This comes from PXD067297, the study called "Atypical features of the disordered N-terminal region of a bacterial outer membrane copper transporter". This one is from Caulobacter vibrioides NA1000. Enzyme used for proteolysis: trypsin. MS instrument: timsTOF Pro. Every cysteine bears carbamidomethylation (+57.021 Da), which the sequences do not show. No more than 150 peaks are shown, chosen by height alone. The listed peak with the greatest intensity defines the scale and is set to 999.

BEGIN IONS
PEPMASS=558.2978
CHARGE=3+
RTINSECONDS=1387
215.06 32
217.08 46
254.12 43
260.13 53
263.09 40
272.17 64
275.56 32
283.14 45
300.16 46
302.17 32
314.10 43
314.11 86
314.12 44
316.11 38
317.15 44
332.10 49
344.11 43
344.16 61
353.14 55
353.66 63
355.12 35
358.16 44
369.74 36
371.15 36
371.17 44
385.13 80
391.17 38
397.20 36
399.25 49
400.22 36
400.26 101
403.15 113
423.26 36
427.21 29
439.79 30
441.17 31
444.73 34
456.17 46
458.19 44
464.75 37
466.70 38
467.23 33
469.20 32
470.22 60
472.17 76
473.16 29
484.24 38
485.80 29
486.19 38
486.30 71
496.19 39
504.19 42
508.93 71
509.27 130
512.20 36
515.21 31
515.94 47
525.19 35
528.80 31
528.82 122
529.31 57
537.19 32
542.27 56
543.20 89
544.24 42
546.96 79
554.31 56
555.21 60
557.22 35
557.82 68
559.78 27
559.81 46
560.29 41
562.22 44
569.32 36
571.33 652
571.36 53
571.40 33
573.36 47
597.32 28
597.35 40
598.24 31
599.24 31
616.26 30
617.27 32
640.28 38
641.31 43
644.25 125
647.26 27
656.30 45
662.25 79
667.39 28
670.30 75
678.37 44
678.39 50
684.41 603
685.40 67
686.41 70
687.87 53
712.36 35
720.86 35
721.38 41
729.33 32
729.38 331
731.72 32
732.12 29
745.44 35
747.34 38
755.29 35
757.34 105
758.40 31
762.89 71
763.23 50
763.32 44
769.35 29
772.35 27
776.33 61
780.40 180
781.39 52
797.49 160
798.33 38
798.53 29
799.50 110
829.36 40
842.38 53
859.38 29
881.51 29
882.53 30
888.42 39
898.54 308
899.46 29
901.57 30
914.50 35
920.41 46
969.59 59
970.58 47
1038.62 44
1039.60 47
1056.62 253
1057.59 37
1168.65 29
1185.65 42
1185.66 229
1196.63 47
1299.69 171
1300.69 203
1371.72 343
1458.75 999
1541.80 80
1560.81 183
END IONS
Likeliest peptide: ITSADQ[+0.9840]SATLIGNKPR
Match probability: 0.98
Formula: C70H121N21O26
Monoisotopic mass: 1671.8792 Da
Precursor error: -4.5 ppm
Matched intensity: 46%
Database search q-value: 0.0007
Source protein: TonB-dependent receptor (CCNA_03248, A0A0H3CB68)
Neutral mass: 1671.872 Da
Order taken from the database: G12-N13, P15-R16
Peak assignments: 272.17 is y2, 302.17 is b3, 316.11 is internal-ADQ[+0.9840], 399.25 is y7^2, 400.26 is y3, 403.15 is internal-SADQ[+0.9840], 470.22 is b5-H2O, 528.82 is y10^2, 554.31 is y5-NH3, 571.33 is y5, 617.27 is b6, 667.39 is y6-NH3, 684.41 is y6, 721.38 is y14-NH3^2, 757.34 is b8-H2O, 780.40 is y15^2, 797.49 is y7, 859.38 is b9-NH3, 881.51 is y8-NH3, 898.54 is y8, 969.59 is y9, 970.58 is y9 iso1, 1038.62 is y10-H2O, 1039.60 is y10-NH3, 1056.62 is y10, 1168.65 is y11-NH3, 1185.66 is y11, 1300.69 is y12, 1371.72 is y13, 1458.75 is y14, 1541.80 is y15-H2O